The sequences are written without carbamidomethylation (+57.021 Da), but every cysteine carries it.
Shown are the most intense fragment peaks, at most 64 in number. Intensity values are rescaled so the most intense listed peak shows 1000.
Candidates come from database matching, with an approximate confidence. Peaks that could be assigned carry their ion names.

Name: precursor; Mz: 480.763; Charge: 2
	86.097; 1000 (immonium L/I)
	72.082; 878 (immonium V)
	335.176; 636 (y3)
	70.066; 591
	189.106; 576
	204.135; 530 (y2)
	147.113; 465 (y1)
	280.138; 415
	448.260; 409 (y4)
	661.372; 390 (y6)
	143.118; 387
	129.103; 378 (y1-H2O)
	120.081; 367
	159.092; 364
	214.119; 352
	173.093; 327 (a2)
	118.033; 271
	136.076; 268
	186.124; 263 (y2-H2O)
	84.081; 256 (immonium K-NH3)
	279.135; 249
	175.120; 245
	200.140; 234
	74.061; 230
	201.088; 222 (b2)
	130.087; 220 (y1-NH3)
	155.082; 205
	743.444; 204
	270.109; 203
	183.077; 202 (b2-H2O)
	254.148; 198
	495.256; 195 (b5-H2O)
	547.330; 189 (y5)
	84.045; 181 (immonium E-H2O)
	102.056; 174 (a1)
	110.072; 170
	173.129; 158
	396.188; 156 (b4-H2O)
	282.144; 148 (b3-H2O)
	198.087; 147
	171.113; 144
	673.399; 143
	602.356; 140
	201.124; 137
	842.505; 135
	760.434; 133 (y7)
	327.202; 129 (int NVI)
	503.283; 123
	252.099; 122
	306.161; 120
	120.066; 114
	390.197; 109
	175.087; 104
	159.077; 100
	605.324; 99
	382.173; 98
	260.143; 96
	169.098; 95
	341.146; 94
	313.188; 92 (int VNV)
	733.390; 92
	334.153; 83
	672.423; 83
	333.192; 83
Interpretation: EAVNVIMGK (prob. 99%)
Chemical formula: C41H73N11O13S; Explained intensity: 48%; Backbone bonds with an ion: 7 of 8; Source protein: Phospho-2-dehydro-3-deoxyheptonate aldolase (SMACR_03269, A0A8S9A1B4); Protein positions: 48-56; Protein's organism: Sordaria macrospora; Residues the ladder does not order: E1-A2

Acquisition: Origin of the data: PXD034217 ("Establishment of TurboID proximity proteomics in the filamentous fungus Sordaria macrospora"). Material from Sordaria macrospora was analysed. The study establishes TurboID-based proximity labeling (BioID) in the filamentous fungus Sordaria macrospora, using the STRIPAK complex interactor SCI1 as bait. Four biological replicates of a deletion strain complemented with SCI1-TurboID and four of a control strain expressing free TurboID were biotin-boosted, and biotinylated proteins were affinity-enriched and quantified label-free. Sample conditions: material: mycelium; medium: Sordaria Westergaard's medium with 50 nM biotin and 40 mg/L arginine; time: 4 days growth; treatment: biotin boost 10 µM, 30 min; extract: biotin affinity purification (Strep-Tactin). The proteins were cleaved with trypsin. Acquisition instrument: Q Exactive HF. Where isotope peaks gave a fragment's charge, it was converted to its singly charged m/z.